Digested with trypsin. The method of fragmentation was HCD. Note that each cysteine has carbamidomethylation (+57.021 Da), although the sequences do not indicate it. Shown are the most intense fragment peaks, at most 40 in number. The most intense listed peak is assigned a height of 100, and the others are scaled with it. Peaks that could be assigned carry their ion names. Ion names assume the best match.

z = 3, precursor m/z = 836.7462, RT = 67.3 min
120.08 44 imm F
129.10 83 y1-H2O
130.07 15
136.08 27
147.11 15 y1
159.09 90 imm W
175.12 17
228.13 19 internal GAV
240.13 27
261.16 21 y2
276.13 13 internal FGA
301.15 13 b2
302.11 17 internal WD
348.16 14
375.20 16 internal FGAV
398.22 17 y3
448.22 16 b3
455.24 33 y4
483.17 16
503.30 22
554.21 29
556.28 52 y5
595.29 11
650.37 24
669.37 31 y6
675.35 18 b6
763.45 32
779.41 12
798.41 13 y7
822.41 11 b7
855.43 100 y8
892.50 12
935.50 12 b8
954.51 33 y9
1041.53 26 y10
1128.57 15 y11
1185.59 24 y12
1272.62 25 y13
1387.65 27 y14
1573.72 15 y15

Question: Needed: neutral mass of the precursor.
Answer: M = (m/z − 1.00728) × 3 = 2507.217 Da.

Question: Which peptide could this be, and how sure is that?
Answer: (+43.01)-EKFGAVFLWDSGSSVGEITGHNK - 99%

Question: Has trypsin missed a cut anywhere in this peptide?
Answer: Number missed: 1, directly after K2.

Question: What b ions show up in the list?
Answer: b2, b3, b6, b7 and b8.

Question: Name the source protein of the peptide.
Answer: WD repeat-containing protein 1 (WDR1, O75083), residues 125 to 147.

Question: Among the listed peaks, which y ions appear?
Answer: y1, y2, y3, y4, y5, y6, y7, y8, y9, y10, y11, y12, y13, y14 and y15.